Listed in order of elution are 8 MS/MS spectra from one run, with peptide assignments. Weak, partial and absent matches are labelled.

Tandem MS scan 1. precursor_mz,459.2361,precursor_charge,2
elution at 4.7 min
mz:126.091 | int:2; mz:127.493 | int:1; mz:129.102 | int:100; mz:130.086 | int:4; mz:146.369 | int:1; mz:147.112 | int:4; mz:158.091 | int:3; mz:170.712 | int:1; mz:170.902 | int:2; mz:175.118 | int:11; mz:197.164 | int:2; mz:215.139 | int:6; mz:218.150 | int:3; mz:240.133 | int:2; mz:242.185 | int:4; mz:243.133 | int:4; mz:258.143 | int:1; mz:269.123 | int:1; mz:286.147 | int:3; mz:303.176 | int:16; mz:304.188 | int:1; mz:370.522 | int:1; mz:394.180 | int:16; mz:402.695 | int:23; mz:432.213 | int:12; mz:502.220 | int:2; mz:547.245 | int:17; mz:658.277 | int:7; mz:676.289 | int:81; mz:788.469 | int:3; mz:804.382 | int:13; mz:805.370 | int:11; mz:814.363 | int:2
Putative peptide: LKEDEQR
Reliability: almost certain
Other candidates: none
Chemical formula: C37H64N12O15
Matched intensity: 55%
Backbone bonds with an ion: 5 of 6
Taxon: Homo sapiens
Neutral mass: 916.458 Da
Fragment annotation: [(175.118, "y(1)"), (303.176, "y(2)"), (547.245, "y(4)"), (676.289, "y(5)"), (804.382, "y(6)"), (402.695, "y(6)++"), (242.185, "b(2)"), (158.091, "y(1)-NH3"), (286.147, "y(2)-NH3"), (658.277, "y(5)-H2O"), (394.180, "y(6)-NH3++"), (240.133, "int. KE-H2O"), (258.143, "int. KE")]

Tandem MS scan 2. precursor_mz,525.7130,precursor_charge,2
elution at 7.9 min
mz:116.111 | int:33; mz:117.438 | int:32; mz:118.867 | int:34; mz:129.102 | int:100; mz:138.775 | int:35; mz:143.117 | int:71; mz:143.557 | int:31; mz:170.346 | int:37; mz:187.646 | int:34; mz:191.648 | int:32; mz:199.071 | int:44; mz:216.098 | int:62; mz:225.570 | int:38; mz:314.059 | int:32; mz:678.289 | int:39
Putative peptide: NEESEKEDA
Reliability: about even
Other candidates: none
Neutral mass: 1049.411 Da
Fragment annotation: [(678.289, "y(6)"), (216.098, "a(2)")]

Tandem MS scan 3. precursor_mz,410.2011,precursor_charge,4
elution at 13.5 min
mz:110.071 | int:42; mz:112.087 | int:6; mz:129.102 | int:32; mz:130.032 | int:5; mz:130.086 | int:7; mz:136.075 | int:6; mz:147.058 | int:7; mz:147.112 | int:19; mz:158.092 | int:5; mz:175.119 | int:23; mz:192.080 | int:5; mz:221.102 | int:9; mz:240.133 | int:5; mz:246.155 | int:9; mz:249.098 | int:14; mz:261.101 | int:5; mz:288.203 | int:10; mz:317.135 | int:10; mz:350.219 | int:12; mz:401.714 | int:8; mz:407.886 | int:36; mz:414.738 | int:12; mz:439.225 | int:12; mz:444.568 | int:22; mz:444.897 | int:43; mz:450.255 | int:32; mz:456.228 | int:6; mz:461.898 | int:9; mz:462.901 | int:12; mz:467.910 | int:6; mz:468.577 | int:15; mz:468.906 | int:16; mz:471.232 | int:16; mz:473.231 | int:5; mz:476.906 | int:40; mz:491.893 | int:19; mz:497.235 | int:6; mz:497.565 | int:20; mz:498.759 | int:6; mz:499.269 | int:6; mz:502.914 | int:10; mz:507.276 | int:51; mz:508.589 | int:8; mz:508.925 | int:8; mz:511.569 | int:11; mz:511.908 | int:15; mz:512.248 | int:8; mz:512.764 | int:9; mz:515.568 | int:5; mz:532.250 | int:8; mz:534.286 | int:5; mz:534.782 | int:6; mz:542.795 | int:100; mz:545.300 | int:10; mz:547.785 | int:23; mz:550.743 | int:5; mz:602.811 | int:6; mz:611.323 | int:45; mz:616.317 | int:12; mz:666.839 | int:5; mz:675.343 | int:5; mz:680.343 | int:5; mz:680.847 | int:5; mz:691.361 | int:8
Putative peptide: NC[+71.0371]QHANAERPTVAR
Reliability: highly likely
Other candidates: none
Taxon: Homo sapiens
Neutral mass: 1636.775 Da
Fragment annotation: [(175.119, "y(1)"), (246.155, "y(2)"), (350.219, "y(6)++"), (414.738, "y(7)++"), (450.255, "y(8)++"), (507.276, "y(9)++"), (542.795, "y(10)++"), (611.323, "y(11)++"), (407.886, "y(11)+++"), (508.589, "y(13)+++"), (158.092, "y(1)-NH3"), (498.759, "y(9)-NH3++"), (534.286, "y(10)-NH3++"), (602.811, "y(11)-NH3++"), (666.839, "y(12)-NH3++"), (261.101, "a(2)"), (471.232, "int. NAER"), (110.071, "Imm-H"), (112.087, "Imm-R-NH3"), (508.925, "y(13)+++ iso1")]

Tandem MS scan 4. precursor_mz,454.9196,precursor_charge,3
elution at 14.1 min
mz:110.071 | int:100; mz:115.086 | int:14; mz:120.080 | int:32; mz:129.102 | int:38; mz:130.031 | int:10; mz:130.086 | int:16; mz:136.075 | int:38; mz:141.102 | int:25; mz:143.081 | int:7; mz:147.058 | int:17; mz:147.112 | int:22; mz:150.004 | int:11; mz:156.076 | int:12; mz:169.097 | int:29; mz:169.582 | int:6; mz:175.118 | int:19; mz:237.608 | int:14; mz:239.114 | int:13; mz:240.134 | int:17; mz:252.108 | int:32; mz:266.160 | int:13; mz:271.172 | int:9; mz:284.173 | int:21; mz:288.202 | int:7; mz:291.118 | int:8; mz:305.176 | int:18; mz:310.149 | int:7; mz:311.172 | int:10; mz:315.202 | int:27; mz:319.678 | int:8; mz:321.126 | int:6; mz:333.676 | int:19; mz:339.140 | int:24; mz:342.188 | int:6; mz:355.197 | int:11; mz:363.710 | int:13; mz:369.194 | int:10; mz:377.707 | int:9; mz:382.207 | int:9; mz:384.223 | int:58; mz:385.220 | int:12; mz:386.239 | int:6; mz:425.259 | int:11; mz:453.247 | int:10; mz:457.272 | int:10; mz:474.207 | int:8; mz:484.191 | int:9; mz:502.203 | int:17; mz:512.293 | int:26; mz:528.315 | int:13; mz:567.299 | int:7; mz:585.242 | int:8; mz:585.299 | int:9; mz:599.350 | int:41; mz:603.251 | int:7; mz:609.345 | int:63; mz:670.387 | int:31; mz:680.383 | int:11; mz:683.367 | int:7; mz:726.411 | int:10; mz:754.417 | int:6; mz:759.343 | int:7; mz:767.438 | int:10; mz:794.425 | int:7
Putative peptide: KRHFNAPSHIR
Reliability: almost certain
Other candidates: none
Chemical formula: C60H95N23O14
Matched intensity: 31%
Backbone bonds with an ion: 7 of 10
Taxon: Homo sapiens
Neutral mass: 1361.737 Da
Fragment annotation: [(175.118, "y(1)"), (288.202, "y(2)"), (425.259, "y(3)"), (512.293, "y(4)"), (609.345, "y(5)"), (305.176, "y(5)++"), (680.383, "y(6)"), (794.425, "y(7)"), (683.367, "b(5)"), (342.188, "b(5)++"), (377.707, "b(6)++"), (333.676, "b(5)-NH3++"), (369.194, "b(6)-NH3++"), (110.071, "Imm-H"), (120.080, "Imm-F")]

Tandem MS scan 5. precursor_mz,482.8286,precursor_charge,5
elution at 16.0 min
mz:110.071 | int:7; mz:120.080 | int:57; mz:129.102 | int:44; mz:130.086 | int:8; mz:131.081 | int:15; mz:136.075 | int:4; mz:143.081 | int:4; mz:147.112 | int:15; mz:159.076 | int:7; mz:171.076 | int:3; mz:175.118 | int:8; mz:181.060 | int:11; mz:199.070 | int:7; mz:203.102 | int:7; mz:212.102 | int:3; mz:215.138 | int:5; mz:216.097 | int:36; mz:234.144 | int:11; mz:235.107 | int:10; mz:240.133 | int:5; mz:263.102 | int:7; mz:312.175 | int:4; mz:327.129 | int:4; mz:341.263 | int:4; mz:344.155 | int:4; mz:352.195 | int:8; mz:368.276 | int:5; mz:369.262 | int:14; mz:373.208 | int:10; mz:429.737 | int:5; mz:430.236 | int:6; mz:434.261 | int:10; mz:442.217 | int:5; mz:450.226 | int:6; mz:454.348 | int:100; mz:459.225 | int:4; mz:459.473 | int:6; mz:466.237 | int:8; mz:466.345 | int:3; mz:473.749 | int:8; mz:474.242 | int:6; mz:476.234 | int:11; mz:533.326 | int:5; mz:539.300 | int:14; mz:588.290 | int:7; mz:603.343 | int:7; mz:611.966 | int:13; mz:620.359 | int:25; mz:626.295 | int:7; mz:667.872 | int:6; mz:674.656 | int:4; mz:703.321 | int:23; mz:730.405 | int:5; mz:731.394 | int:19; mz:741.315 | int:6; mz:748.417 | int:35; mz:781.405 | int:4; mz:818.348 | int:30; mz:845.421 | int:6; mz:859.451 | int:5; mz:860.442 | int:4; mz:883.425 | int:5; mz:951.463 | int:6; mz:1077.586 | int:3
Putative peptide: SATESTPGERGEEKPLDGQEHR
Reliability: highly likely
Other candidates: none
Chemical formula: C97H156N32O40
Matched intensity: 12%
Backbone bonds with an ion: 8 of 21
Taxon: Homo sapiens
Neutral mass: 2409.107 Da
Fragment annotation: [(175.118, "y(1)"), (312.175, "y(2)"), (626.295, "y(5)"), (741.315, "y(6)"), (951.463, "y(8)"), (476.234, "y(8)++"), (611.966, "y(16)+++"), (674.656, "y(18)+++"), (159.076, "b(2)"), (131.081, "a(2)"), (110.071, "Imm-H")]
Further peaks fit a co-eluting peptide: SQQSVSLSK/2 at m/z 482.26, with y(1) 147.112, b(2) 216.097, y(2) 234.144, b(3) 344.155, y(4) 434.261, y(5) 533.326, y(6) 620.359, y(7) 748.417

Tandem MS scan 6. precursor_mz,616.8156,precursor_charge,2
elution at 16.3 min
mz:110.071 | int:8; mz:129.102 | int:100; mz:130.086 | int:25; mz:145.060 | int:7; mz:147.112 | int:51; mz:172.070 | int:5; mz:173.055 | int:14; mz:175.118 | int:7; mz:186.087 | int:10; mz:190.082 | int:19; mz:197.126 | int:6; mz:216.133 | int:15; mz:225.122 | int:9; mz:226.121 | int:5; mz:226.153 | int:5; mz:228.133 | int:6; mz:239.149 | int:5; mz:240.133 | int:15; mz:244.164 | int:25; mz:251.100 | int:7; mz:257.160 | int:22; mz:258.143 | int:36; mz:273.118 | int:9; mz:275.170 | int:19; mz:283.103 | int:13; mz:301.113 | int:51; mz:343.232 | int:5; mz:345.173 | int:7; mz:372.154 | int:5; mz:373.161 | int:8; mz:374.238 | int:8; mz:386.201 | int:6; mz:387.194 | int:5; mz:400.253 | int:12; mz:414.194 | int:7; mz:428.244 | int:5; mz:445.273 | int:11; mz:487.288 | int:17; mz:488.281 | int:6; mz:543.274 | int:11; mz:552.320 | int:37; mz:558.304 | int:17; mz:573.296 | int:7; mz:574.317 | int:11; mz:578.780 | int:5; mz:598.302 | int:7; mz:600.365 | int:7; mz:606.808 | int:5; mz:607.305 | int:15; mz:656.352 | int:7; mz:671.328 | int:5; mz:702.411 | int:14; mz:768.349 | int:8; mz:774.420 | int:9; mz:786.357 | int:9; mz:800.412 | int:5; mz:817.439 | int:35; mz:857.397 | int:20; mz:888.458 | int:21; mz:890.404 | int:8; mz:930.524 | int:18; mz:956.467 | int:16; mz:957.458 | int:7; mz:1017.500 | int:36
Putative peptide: SKENC[+71.0371]ISGPVK
Reliability: highly likely
Other candidates: none
Taxon: Homo sapiens
Neutral mass: 1231.617 Da
Fragment annotation: [(147.112, "y(1)"), (343.232, "y(3)"), (400.253, "y(4)"), (487.288, "y(5)"), (600.365, "y(6)"), (774.420, "y(7)"), (888.458, "y(8)"), (1017.500, "y(9)"), (573.296, "y(10)++"), (216.133, "b(2)"), (345.173, "b(3)"), (890.404, "b(8)"), (129.102, "y(1)-H2O"), (130.086, "y(1)-NH3"), (240.133, "int. ISG-H2O"), (258.143, "int. ISG")]

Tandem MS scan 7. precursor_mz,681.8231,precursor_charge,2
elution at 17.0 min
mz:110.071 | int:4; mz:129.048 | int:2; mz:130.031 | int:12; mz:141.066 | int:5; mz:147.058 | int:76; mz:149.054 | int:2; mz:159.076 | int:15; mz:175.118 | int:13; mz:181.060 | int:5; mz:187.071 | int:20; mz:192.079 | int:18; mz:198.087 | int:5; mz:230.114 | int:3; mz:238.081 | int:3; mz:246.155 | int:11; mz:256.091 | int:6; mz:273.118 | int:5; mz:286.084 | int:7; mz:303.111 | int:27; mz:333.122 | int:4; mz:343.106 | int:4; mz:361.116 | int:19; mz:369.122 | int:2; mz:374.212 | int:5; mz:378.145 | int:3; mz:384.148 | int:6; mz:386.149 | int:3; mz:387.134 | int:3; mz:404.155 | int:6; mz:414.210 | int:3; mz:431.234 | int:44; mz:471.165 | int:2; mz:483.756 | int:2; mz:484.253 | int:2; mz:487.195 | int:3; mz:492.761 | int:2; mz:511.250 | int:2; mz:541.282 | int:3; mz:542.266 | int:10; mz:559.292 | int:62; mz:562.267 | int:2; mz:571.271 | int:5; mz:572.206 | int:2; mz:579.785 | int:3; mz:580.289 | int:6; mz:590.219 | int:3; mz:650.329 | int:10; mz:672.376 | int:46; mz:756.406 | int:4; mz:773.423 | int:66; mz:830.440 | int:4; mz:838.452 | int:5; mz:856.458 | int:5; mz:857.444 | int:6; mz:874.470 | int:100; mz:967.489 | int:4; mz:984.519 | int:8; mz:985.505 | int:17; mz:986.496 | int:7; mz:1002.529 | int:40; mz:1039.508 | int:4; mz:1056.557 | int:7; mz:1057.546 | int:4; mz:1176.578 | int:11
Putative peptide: GEC[+71.0371]QTTIQGQAR
Reliability: highly likely
Other candidates: none
Taxon: Homo sapiens
Neutral mass: 1361.632 Da
Fragment annotation: [(175.118, "y(1)"), (246.155, "y(2)"), (374.212, "y(3)"), (431.234, "y(4)"), (559.292, "y(5)"), (672.376, "y(6)"), (773.423, "y(7)"), (874.470, "y(8)"), (1002.529, "y(9)"), (1176.578, "y(10)"), (187.071, "b(2)"), (361.116, "b(3)"), (590.219, "b(5)"), (414.210, "y(4)-NH3"), (542.266, "y(5)-NH3"), (856.458, "y(8)-H2O"), (857.444, "y(8)-NH3"), (984.519, "y(9)-H2O"), (985.505, "y(9)-NH3"), (492.761, "y(9)-H2O++"), (579.785, "y(10)-H2O++"), (343.106, "b(3)-H2O"), (471.165, "b(4)-H2O"), (572.206, "b(5)-H2O"), (159.076, "a(2)"), (333.122, "a(3)"), (230.114, "int. QT"), (303.111, "int. C[+71.0371]Q"), (386.149, "int. C[+71.0371]QT-H2O"), (404.155, "int. C[+71.0371]QT")]

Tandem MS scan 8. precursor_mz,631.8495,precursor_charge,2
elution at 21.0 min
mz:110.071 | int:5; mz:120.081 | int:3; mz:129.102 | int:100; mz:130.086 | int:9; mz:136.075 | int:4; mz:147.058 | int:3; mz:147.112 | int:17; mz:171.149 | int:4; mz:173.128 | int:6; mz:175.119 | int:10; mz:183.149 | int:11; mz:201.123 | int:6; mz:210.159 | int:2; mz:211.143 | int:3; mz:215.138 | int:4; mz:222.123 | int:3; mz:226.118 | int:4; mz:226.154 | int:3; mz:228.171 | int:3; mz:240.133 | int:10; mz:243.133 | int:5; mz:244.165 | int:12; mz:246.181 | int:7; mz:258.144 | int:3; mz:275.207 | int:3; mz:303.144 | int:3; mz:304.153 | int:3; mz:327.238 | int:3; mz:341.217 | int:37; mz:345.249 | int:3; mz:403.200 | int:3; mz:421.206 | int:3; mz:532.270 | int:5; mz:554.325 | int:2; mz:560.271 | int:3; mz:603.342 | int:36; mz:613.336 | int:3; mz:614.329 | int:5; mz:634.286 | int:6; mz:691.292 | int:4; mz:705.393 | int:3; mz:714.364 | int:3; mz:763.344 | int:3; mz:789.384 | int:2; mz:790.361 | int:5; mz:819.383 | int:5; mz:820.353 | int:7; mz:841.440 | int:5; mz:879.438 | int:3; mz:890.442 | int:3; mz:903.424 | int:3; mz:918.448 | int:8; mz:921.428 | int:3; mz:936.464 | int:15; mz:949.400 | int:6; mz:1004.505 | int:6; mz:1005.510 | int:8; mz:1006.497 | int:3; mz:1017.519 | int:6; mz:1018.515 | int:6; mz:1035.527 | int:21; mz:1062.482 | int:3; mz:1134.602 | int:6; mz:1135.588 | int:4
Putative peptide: KVVGC[+71.0371]SC[+71.0371]VVVK
Reliability: highly likely
Other candidates: none
Taxon: Homo sapiens
Neutral mass: 1261.684 Da
Fragment annotation: [(147.112, "y(1)"), (246.181, "y(2)"), (345.249, "y(3)"), (705.393, "y(6)"), (879.438, "y(7)"), (936.464, "y(8)"), (1035.527, "y(9)"), (1134.602, "y(10)"), (228.171, "b(2)"), (327.238, "b(3)"), (819.383, "b(7)"), (918.448, "b(8)"), (1017.519, "b(9)"), (129.102, "y(1)-H2O"), (130.086, "y(1)-NH3"), (1018.515, "y(9)-NH3"), (210.159, "b(2)-H2O"), (211.143, "b(2)-NH3")]
Further peaks fit a co-eluting peptide: SLLEGEGSSGGGGR/2 at m/z 631.80, with y(1) 175.119, b(2) 201.123, y(8) 634.286, y(10) 820.353, y(11) 949.400, y(12) 1062.482

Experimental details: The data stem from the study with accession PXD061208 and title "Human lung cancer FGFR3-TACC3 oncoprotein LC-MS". Species sampled: Homo sapiens. Experimental condition: strain: A549; material: cell lysate immunoprecipitate; genotype: FGFR3 overexpression; extract: anti-FLAG immunoprecipitation. The digestion used trypsin. Which instrument and fragmentation? Orbitrap Exploris 480 and HCD.